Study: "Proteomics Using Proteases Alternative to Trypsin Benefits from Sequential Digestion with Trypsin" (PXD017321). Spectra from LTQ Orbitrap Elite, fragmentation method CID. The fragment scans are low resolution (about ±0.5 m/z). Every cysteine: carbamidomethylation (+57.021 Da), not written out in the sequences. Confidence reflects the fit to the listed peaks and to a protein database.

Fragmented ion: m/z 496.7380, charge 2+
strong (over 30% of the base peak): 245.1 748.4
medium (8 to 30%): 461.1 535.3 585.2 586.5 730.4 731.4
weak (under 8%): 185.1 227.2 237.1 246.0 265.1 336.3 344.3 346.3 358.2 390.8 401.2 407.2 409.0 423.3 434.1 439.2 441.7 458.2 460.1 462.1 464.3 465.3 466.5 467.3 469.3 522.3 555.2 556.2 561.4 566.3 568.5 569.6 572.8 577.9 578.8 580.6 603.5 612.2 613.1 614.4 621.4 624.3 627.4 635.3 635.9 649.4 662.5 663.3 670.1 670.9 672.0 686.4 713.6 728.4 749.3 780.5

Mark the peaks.
y2 245.1
b7 748.4
b7-H2O 730.4
y5 586.5
b5 535.3
y4 458.2
b6 649.4
b7 M+1 749.3
y7 728.4
y3 344.3
b2 265.1
a2 237.1
b4 407.2
b3 336.3

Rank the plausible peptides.
TYAAQNVPE (0.99)